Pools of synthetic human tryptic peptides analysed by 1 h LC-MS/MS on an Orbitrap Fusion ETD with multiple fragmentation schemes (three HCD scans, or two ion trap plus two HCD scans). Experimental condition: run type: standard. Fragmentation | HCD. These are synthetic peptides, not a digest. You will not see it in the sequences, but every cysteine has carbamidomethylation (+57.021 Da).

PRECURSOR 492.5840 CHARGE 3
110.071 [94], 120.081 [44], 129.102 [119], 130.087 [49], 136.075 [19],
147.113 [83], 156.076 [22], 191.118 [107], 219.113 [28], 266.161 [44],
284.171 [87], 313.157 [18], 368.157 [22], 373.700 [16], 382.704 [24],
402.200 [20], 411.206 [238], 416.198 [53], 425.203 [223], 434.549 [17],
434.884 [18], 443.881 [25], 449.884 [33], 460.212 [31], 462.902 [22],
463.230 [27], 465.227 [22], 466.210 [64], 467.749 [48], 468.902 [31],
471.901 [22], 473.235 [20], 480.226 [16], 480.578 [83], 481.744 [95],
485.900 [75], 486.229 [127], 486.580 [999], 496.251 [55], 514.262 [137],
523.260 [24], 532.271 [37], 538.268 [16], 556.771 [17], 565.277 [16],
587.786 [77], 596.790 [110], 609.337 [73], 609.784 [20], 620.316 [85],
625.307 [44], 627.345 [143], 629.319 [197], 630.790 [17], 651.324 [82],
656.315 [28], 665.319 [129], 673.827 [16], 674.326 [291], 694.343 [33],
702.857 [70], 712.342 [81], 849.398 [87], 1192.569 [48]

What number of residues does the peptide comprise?
12 residues long.

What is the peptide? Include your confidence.
1. AFYRSSHLTEHK (99%)

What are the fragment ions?
147.11 = y1 | 284.17 = y2 | 514.26 = y4 | 627.35 = y5 | 382.70 = y6^2 | 629.32 = y10^2 | 702.86 = y11^2 | 468.90 = y11^3 | 219.11 = b2 | 625.31 = b5 | 313.16 = b5^2 | 712.34 = b6 | 849.40 = b7 | 425.20 = b7^2 | 481.74 = b8^2 | 532.27 = b9^2 | 1192.57 = b10 | 596.79 = b10^2 | 665.32 = b11^2 | 129.10 = y1-18 | 130.09 = y1-17 | 266.16 = y2-18 | 496.25 = y4-18 | 609.34 = y5-18 | 373.70 = y6-18^2 | 620.32 = y10-18^2 | 416.20 = b7-18^2 | 473.24 = b8-17^2 | 523.26 = b9-18^2 | 587.79 = b10-18^2 | 656.32 = b11-18^2 | 191.12 = a2 | 486.58 = precursor-18^3 | 368.16 = internal TEH | 110.07 = H immonium | 120.08 = F immonium | 136.08 = Y immonium